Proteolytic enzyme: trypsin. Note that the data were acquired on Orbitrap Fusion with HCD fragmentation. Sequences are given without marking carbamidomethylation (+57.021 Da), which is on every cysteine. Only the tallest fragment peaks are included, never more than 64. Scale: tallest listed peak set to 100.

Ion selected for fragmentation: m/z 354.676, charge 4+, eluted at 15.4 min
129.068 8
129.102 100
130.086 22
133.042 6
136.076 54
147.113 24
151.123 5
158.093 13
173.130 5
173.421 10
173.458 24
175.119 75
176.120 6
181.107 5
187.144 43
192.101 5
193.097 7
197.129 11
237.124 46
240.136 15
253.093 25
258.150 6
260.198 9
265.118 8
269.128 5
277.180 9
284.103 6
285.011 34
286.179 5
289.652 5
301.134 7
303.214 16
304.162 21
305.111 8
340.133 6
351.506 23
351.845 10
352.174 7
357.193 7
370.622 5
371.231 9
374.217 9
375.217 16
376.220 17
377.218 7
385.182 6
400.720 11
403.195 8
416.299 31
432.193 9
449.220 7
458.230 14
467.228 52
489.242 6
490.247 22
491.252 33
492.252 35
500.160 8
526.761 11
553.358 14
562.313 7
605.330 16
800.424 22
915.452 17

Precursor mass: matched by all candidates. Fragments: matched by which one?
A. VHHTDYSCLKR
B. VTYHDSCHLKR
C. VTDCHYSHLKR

Answer B: VTYHDSCHLKR. For the b and y ions, the match counts are 3 for A, 12 for B and 5 for C.

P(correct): 0.99
Ions assigned: y1 175.119, Imm-Y 136.076, y3 416.299, y8^3 351.506, y6 800.424, y7 915.452, y2 303.214, y4 553.358, y7^2 458.230, y1-NH3 158.093, y6^2 400.720, y8^2 526.761, y4^2 277.180, internal-HDSC 500.160, y5^2 357.193, y7-H2O^2 449.220, y1+i 176.120, Imm-C(cam) 133.042, a2 173.130